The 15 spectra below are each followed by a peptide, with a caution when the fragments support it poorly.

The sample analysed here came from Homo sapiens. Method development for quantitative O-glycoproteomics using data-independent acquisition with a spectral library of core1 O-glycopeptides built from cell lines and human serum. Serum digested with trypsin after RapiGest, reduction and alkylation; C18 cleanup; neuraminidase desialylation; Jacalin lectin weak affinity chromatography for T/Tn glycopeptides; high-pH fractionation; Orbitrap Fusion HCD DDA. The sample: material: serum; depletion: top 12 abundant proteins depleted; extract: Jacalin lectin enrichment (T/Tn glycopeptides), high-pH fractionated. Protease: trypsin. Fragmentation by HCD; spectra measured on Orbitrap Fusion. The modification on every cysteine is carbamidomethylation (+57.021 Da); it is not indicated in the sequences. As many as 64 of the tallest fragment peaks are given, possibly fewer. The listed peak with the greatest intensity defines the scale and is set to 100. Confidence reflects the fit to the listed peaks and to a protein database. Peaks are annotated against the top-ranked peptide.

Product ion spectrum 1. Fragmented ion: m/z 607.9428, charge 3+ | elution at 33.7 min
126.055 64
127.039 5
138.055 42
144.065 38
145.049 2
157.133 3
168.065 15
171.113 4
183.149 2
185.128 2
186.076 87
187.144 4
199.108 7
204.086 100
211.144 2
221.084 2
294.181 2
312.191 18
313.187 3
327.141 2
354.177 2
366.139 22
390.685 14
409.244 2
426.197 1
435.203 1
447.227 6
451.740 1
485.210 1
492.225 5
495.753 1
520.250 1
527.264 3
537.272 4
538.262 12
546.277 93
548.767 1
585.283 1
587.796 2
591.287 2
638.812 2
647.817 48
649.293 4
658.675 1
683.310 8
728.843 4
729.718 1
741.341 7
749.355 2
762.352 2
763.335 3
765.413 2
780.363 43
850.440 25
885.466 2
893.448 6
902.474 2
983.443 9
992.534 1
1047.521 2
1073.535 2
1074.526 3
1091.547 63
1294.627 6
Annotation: 780.363 [y(7)], 390.685 [y(7)^2], 893.448 [y(8) +L], 447.227 [y(8)^2], 495.753 [y(9)^2 +P], 199.108 [b(2) +TP], 312.191 [b(3) +L], 762.352 [y(7)-H2O], 763.335 [y(7)-NH3], 294.181 [b(3)-H2O], 171.113 [a(2)], 138.055 [ox HexNAc fragment], 144.065 [ox HexNAc fragment], 168.065 [ox HexNAc-2H2O], 186.076 [ox HexNAc-H2O], 204.086 [ox HexNAc], 366.139 [ox HexHexNAc], 546.277 [Y0^2], 647.817 [Y1^2], 749.355 [Y2^2], 1091.547 [Y0], 1294.627 [Y1], 183.149 [internal PL-CO], 211.144 [internal PL]
Proposed peptide: TPLKN(HexNAc2Hex2)GSSCK (confidence 90%)
Measured neutral mass: 1820.807 Da

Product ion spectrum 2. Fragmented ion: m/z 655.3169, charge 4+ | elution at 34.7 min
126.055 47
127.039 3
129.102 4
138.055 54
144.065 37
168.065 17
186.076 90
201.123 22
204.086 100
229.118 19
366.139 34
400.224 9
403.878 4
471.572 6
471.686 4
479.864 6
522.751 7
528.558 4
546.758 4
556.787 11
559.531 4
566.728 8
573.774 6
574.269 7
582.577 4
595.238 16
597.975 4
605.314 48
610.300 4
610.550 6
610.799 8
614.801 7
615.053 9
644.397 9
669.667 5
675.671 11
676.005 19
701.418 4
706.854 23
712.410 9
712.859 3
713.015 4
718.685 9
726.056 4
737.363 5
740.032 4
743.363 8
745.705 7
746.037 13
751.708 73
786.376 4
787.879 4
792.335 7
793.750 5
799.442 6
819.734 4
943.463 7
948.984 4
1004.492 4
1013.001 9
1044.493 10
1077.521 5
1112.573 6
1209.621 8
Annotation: 712.410 [y(7)], 799.442 [y(8) +S], 1112.573 [y(11) +PTD], 556.787 [y(11)^2], 1209.621 [y(12) +P], 605.314 [y(12)^2], 403.878 [y(12)^3], 712.859 [y(14)^2 +NT], 1013.001 [y(19)^2], 675.671 [y(19)^3], 1077.521 [y(20)^2 +E], 718.685 [y(20)^3], 229.118 [b(2) +VE], 1044.493 [b(9)], 522.751 [b(9)^2], 1004.492 [y(19)-NH3^2], 610.799 [b(11)-H2O^2], 201.123 [a(2)], 138.055 [ox HexNAc fragment], 144.065 [ox HexNAc fragment], 168.065 [ox HexNAc-2H2O], 186.076 [ox HexNAc-H2O], 204.086 [ox HexNAc], 366.139 [ox HexHexNAc], 614.801 [Y1^4], 751.708 [Y0^3], 615.053 [Y1^4+i], 676.005 [y(19)^3+i]
Proposed peptide: VEESQQKNTPPTDSPSKAGPR and O-linked sugar of composition HexNAc1Hex1 (+365.132 Da), position not fixed by the fragments (confidence 90%)
Measured neutral mass: 2617.238 Da

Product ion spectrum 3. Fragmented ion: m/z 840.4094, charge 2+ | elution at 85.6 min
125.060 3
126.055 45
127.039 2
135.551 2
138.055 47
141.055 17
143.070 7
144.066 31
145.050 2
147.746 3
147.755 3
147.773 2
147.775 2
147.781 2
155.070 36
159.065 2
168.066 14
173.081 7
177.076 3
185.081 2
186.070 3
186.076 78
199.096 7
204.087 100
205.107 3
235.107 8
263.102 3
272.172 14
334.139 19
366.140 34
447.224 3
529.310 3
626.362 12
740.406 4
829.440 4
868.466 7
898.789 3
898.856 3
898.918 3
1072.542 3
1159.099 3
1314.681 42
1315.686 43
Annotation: 272.172 [y(2) +PR], 529.310 [y(5) +SAV], 626.362 [y(6) +P], 740.406 [y(7) +N], 868.466 [y(8) +Q], 263.102 [b(2) +DF], 334.139 [b(3) +A], 447.224 [b(4) +L], 235.107 [a(2)], 138.055 [ox HexNAc fragment], 144.066 [ox HexNAc fragment], 168.066 [ox HexNAc-2H2O], 186.076 [ox HexNAc-H2O], 204.087 [ox HexNAc], 366.140 [ox HexHexNAc], 1314.681 [Y0], 1315.686 [Y0+i]
Proposed peptide: DFALQNPS(O-HexNAc1Hex1)AVPR (confidence 90%)
Measured neutral mass: 1678.804 Da

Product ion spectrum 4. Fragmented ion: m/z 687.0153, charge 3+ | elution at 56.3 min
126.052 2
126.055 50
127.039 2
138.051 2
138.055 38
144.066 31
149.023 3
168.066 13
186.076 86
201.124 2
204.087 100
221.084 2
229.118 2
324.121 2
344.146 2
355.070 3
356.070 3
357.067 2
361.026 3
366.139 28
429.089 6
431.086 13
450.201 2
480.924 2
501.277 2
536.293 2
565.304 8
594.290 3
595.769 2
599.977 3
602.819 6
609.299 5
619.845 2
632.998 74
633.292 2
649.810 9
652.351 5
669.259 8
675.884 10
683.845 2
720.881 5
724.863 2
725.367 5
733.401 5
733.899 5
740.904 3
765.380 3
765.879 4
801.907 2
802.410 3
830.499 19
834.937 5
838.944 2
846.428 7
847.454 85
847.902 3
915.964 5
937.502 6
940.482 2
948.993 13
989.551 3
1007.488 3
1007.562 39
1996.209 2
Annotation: none made
Proposed peptide: unknown
Measured neutral mass: 2058.024 Da

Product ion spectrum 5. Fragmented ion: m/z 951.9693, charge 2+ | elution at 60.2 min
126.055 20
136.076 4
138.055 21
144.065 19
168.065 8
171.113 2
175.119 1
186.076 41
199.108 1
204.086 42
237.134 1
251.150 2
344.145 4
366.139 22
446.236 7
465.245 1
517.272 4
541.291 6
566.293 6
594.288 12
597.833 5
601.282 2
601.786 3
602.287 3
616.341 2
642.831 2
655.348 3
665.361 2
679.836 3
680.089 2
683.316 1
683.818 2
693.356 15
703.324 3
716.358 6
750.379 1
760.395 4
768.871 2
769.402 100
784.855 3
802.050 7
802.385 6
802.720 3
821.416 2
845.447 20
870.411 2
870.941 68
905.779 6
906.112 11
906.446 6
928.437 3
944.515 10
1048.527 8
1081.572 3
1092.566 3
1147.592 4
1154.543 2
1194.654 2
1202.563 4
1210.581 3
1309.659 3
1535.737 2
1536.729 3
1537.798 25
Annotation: 175.119 [y(1) +R], 446.236 [y(4) +PSS], 517.272 [y(5) +A], 616.341 [y(6) +V], 845.447 [y(9) +GAT], 944.515 [y(10) +V], 1081.572 [y(11) +H], 541.291 [y(11)^2], 1194.654 [y(12) +L], 597.833 [y(12)^2], 655.348 [y(13)^2 +D], 344.145 [b(3) +VED], 594.288 [b(5) +LH], 693.356 [b(6) +V], 750.379 [b(7) +G], 821.416 [b(8) +A], 1092.566 [b(11) +TVA], 566.293 [a(5)], 665.361 [a(6)], 138.055 [ox HexNAc fragment], 144.065 [ox HexNAc fragment], 168.065 [ox HexNAc-2H2O], 186.076 [ox HexNAc-H2O], 204.086 [ox HexNAc], 366.139 [ox HexHexNAc], 769.402 [Y0^2], 870.941 [Y1^2], 1537.798 [Y0], 171.113 [internal VA], 237.134 [internal HV], 251.150 [internal LH], 465.245 [internal DLHV]
Proposed peptide: VEDLHVGATVAPSSR, carrying O-linked sugar of composition HexNAc1Hex1 (+365.132 Da) at an undetermined site (confidence 90%)
Measured neutral mass: 1901.924 Da

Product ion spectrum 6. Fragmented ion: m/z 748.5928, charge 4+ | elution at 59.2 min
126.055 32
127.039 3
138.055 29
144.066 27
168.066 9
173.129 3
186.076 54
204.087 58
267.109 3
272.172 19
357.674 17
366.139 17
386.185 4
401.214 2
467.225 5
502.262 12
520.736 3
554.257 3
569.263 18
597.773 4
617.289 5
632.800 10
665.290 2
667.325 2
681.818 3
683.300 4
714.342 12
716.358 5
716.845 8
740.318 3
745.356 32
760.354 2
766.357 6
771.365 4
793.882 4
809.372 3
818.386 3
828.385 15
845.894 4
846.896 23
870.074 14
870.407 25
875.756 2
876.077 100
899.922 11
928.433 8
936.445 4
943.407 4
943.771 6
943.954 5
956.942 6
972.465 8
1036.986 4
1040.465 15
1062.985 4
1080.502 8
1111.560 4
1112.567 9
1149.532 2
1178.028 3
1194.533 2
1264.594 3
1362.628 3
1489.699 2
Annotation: 272.172 [y(2) +PR], 401.214 [y(3) +E], 502.262 [y(4) +T], 617.289 [y(5) +D], 714.342 [y(6) +P], 357.674 [y(6)^2], 771.365 [y(7) +G], 386.185 [y(7)^2], 828.385 [y(8) +G], 943.407 [y(9) +D], 1040.465 [y(10) +P], 520.736 [y(10)^2], 569.263 [y(11)^2 +P], 1194.533 [y(12) +G], 597.773 [y(12)^2], 1362.628 [y(14) +PA], 681.818 [y(14)^2], 845.894 [y(17)^2 +GRD], 943.954 [y(19)^2 +PV], 972.465 [y(20)^2 +G], 1036.986 [y(21)^2 +E], 1080.502 [y(22)^2 +S], 766.357 [y(23)^3 +H], 809.372 [y(24)^3 +E], 467.225 [b(4)], 554.257 [b(5) +S], 683.300 [b(6) +E], 740.318 [b(7) +G], 936.445 [b(9) +PV], 1264.594 [b(12) +GRD], 632.800 [b(12)^2], 716.845 [b(14)^2 +PA], 1489.699 [b(15) +G], 745.356 [b(15)^2], 793.882 [b(16)^2 +P], 899.922 [b(18)^2 +PD], 928.433 [b(19)^2 +G], 956.942 [b(20)^2 +G], 1062.985 [b(22)^2 +PD], 1178.028 [b(24)^2 +TE], 665.290 [b(6)-H2O], 173.129 [a(2)], 138.055 [ox HexNAc fragment], 144.066 [ox HexNAc fragment], 168.066 [ox HexNAc-2H2O], 186.076 [ox HexNAc-H2O], 204.087 [ox HexNAc], 366.139 [ox HexHexNAc], 876.077 [Y0^3], 943.771 [Y1^3], 267.109 [internal EH]
Proposed peptide: SLEHSEGPVGRDPAGPPDGGPDTEPR and O-linked sugar of composition HexNAc1Hex1 (+365.132 Da), position not fixed by the fragments (confidence 90%)
Measured neutral mass: 2990.342 Da

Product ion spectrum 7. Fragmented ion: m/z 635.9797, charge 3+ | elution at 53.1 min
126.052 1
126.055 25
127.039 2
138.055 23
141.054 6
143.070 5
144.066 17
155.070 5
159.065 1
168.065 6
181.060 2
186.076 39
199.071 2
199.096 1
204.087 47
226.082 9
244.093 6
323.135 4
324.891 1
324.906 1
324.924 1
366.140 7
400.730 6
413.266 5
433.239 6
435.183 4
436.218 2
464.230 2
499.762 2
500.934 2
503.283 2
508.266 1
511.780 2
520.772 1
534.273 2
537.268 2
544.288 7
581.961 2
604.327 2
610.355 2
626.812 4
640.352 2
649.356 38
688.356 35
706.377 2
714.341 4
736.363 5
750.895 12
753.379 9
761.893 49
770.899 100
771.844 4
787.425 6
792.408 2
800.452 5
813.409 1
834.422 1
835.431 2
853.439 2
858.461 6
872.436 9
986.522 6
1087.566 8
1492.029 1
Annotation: 688.356 [y(5)], 787.425 [y(6) +V], 858.461 [y(7) +A], 986.522 [y(8) +Q], 1087.566 [y(9) +T], 544.288 [y(9)^2], 649.356 [y(11)^2 +PL], 433.239 [y(11)^3], 706.377 [y(12)^2 +N], 244.093 [b(2) +EN], 853.439 [b(8)], 640.352 [y(11)-H2O^2], 226.082 [b(2)-H2O], 323.135 [b(3)-H2O], 436.218 [b(4)-H2O], 537.268 [b(5)-H2O], 736.363 [b(7)-H2O], 835.431 [b(8)-H2O], 138.055 [ox HexNAc fragment], 144.066 [ox HexNAc fragment], 168.065 [ox HexNAc-2H2O], 186.076 [ox HexNAc-H2O], 204.087 [ox HexNAc], 366.140 [ox HexHexNAc], 581.961 [Y1^3], 770.899 [Y0^2], 872.436 [Y1^2], 610.355 [internal PLTQAV]
Proposed peptide: ENPLT(O-HexNAc1Hex1)QAVPKCQR (confidence 90%)
Measured neutral mass: 1904.917 Da

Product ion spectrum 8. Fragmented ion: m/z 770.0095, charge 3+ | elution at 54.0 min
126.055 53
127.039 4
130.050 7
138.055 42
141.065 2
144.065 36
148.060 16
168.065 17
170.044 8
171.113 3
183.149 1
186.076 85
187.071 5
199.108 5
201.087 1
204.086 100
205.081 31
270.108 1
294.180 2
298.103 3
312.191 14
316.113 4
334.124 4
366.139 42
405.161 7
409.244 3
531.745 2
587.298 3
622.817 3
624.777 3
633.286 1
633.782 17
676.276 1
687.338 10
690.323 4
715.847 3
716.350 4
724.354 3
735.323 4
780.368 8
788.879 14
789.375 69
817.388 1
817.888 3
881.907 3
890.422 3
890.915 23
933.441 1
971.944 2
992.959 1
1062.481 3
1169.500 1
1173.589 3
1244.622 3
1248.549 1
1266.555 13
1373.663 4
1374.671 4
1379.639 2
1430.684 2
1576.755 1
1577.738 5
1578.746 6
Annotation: 1173.589 [y(10)], 587.298 [y(10)^2], 1244.622 [y(11) +A], 622.817 [y(11)^2], 1373.663 [y(12) +E], 687.338 [y(12)^2], 187.071 [b(2) +GE], 138.055 [ox HexNAc fragment], 144.065 [ox HexNAc fragment], 168.065 [ox HexNAc-2H2O], 186.076 [ox HexNAc-H2O], 204.086 [ox HexNAc], 366.139 [ox HexHexNAc], 715.847 [Y0^2], 890.422 [Y1+Fuc^2], 1430.684 [Y0], 201.087 [internal EA], 716.350 [Y0^2+i], 1374.671 [y(12)+i]
Proposed peptide: GEASLVN(HexNAc2Hex2Fuc1)YSFDTK isolated at M+1 (confidence 90%)
Measured neutral mass: 2307.007 Da (M+1 peak)

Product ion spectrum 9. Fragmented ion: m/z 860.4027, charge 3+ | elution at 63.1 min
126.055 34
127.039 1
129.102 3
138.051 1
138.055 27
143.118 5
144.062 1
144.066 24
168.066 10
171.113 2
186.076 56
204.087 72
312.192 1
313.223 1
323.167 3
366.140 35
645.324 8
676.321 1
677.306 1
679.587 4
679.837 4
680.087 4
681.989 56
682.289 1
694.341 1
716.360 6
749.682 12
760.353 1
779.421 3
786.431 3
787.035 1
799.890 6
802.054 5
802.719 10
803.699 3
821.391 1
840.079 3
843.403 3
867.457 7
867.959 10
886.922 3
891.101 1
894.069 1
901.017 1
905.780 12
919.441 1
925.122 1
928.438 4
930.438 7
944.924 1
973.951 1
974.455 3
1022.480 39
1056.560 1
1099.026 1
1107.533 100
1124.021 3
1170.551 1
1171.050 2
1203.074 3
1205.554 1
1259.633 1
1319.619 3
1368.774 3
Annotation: 645.324 [y(5)], 323.167 [y(5)^2], 760.353 [y(6) +D], 799.890 [y(14)^2], 843.403 [y(15)^2 +S], 886.922 [y(16)^2 +S], 930.438 [y(17)^2 +S], 973.951 [y(18)^2 +S], 1022.480 [y(19)^2 +P], 681.989 [y(19)^3], 171.113 [b(2) +AV], 143.118 [a(2)], 138.055 [ox HexNAc fragment], 144.066 [ox HexNAc fragment], 168.066 [ox HexNAc-2H2O], 186.076 [ox HexNAc-H2O], 204.087 [ox HexNAc], 366.140 [ox HexHexNAc], 1107.533 [Y0^2], 974.455 [y(18)^2+i]
Proposed peptide: AVPSSSSPQAQALTEDGRPCR + O-linked sugar of composition HexNAc1Hex1 (+365.132 Da) (site open) (confidence 90%)
Measured neutral mass: 2578.186 Da

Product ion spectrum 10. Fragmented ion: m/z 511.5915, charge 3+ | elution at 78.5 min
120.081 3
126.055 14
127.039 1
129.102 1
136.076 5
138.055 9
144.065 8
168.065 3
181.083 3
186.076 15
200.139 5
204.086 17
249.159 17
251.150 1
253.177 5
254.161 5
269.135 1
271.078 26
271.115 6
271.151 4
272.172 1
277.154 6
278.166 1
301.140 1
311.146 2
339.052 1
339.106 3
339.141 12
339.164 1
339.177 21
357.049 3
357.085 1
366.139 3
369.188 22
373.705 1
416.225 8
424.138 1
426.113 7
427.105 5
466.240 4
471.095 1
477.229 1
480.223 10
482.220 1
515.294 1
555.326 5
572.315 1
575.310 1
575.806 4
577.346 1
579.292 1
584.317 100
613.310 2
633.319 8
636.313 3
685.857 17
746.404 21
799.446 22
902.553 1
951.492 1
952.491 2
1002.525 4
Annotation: 272.172 [y(2) +PR], 555.326 [y(5) +PSV], 278.166 [y(5)^2], 799.446 [y(7) +PF], 254.161 [b(2) +RP], 369.188 [b(3) +D], 466.240 [b(4) +P], 613.310 [b(5) +F], 138.055 [ox HexNAc fragment], 144.065 [ox HexNAc fragment], 168.065 [ox HexNAc-2H2O], 186.076 [ox HexNAc-H2O], 204.086 [ox HexNAc], 366.139 [ox HexHexNAc], 584.317 [Y0^2], 685.857 [Y1^2], 120.081 [Imm-F]
Proposed peptide: RPDPFPS(O-HexNAc1Hex1)VPR (confidence 90%)
Measured neutral mass: 1531.753 Da

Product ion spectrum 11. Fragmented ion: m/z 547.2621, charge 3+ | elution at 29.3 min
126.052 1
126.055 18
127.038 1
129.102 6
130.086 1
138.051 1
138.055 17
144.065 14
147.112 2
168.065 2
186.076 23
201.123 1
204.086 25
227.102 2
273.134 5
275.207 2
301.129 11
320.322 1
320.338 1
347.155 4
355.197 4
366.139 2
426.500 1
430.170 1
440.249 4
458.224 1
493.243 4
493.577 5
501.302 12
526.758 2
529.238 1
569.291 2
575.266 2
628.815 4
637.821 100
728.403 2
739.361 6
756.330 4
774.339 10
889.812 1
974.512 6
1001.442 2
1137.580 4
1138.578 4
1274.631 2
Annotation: 147.112 [y(1) +K], 275.207 [y(2) +K], 501.302 [y(4) +PE], 974.512 [y(9)], 1137.580 [y(10) +Y], 569.291 [y(10)^2], 301.129 [b(2) +HY], 430.170 [b(3) +E], 774.339 [b(7)], 129.102 [y(1)-H2O], 130.086 [y(1)-NH3], 756.330 [b(7)-H2O], 273.134 [a(2)], 138.055 [ox HexNAc fragment], 144.065 [ox HexNAc fragment], 168.065 [ox HexNAc-2H2O], 186.076 [ox HexNAc-H2O], 204.086 [ox HexNAc], 366.139 [ox HexHexNAc], 493.243 [Y1^3], 637.821 [Y0^2], 739.361 [Y1^2], 1274.631 [Y0], 201.123 [internal TV], 227.102 [internal PE], 355.197 [internal PEK], 493.577 [Y1^3+i], 1138.578 [y(10)+i]
Proposed peptide: HYEGSTVPEKK, carrying O-linked sugar of composition HexNAc1Hex1 (+365.132 Da) at an undetermined site (confidence 90%)
Measured neutral mass: 1638.764 Da

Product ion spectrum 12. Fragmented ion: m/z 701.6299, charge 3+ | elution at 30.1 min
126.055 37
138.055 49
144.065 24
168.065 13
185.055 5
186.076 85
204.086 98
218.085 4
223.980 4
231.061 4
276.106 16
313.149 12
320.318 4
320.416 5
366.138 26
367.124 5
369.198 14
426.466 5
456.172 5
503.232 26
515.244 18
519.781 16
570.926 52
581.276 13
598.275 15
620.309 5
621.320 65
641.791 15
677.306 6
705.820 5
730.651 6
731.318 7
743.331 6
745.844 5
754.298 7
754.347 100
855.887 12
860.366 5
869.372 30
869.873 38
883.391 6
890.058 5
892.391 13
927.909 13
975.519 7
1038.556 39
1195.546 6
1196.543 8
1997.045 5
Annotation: 369.198 [y(3) +HGR], 581.276 [y(5) +PD], 1195.546 [y(11)], 598.275 [y(11)^2], 641.791 [y(12)^2 +S], 677.306 [y(13)^2 +A], 705.820 [y(14)^2 +G], 754.347 [y(15)^2 +P], 503.232 [y(15)^3], 231.061 [b(2) +DD], 456.172 [b(5) +PGA], 367.124 [b(4)-H2O], 138.055 [ox HexNAc fragment], 144.065 [ox HexNAc fragment], 168.065 [ox HexNAc-2H2O], 186.076 [ox HexNAc-H2O], 204.086 [ox HexNAc], 366.138 [ox HexHexNAc], 869.372 [Y0^2], 313.149 [internal SPQ], 869.873 [Y0^2+i], 1196.543 [y(11)+i]
Proposed peptide: DDPGASPQSSSQPDHGR with O-linked sugar of composition HexNAc1Hex1 (+365.132 Da); the site is not settled (confidence 90%)
Measured neutral mass: 2101.868 Da

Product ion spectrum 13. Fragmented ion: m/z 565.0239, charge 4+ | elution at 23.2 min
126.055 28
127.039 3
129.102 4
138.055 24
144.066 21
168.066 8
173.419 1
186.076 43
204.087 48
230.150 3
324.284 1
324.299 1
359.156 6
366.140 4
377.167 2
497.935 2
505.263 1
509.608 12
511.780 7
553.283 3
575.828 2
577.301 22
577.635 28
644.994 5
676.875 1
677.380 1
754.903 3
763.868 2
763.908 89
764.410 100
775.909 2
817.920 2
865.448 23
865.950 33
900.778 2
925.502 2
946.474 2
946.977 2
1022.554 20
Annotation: none made
Proposed peptide: unassigned
Measured neutral mass: 2256.066 Da

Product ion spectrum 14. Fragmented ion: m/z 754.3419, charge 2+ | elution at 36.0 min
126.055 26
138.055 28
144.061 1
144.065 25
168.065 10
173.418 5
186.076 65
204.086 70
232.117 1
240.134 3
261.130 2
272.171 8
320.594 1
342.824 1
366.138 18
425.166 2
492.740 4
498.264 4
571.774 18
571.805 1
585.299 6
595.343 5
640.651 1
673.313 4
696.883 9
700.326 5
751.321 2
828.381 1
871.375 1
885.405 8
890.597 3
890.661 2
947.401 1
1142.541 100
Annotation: 272.171 [y(2) +PR], 498.264 [y(4) +PE], 585.299 [y(5) +S], 700.326 [y(6) +D], 828.381 [y(7) +Q], 885.405 [y(8) +G], 492.740 [y(9)^2 +V], 871.375 [b(9)], 240.134 [b(3)-H2O], 138.055 [ox HexNAc fragment], 144.065 [ox HexNAc fragment], 168.065 [ox HexNAc-2H2O], 186.076 [ox HexNAc-H2O], 204.086 [ox HexNAc], 366.138 [ox HexHexNAc], 571.774 [Y0^2], 673.313 [Y1^2], 1142.541 [Y0]
Proposed peptide: ASVGQDSPEPR and O-linked sugar of composition HexNAc1Hex1 (+365.132 Da), position not fixed by the fragments (confidence 90%)
Measured neutral mass: 1506.669 Da

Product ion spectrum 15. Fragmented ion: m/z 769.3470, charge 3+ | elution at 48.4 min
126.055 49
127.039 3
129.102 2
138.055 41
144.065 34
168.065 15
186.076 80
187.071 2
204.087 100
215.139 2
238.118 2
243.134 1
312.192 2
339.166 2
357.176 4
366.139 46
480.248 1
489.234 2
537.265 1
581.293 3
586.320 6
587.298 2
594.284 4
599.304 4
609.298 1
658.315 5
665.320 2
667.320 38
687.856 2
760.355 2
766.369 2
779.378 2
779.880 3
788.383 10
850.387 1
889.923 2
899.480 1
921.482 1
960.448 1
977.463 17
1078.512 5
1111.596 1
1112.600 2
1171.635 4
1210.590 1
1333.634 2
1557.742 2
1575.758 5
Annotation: 537.265 [y(5)], 594.284 [y(6) +G], 665.320 [y(7) +A], 766.369 [y(8) +T], 977.463 [y(10) +PN], 489.234 [y(10)^2], 1078.512 [y(11) +T], 1333.634 [y(14) +PSA], 667.320 [y(14)^2], 243.134 [b(2) +EL], 599.304 [b(6)], 658.315 [y(14)-H2O^2], 480.248 [b(5)-H2O], 581.293 [b(6)-H2O], 215.139 [a(2)], 312.192 [a(3)], 138.055 [ox HexNAc fragment], 144.065 [ox HexNAc fragment], 168.065 [ox HexNAc-2H2O], 186.076 [ox HexNAc-H2O], 204.087 [ox HexNAc], 366.139 [ox HexHexNAc], 788.383 [Y0^2], 889.923 [Y1^2], 1575.758 [Y0], 357.176 [internal PSAT]
Proposed peptide: ELPSATPNTAGSSSTR + O-linked sugar of composition HexNAc2Hex2 (+730.264 Da) (site open) (confidence 90%)
Measured neutral mass: 2305.019 Da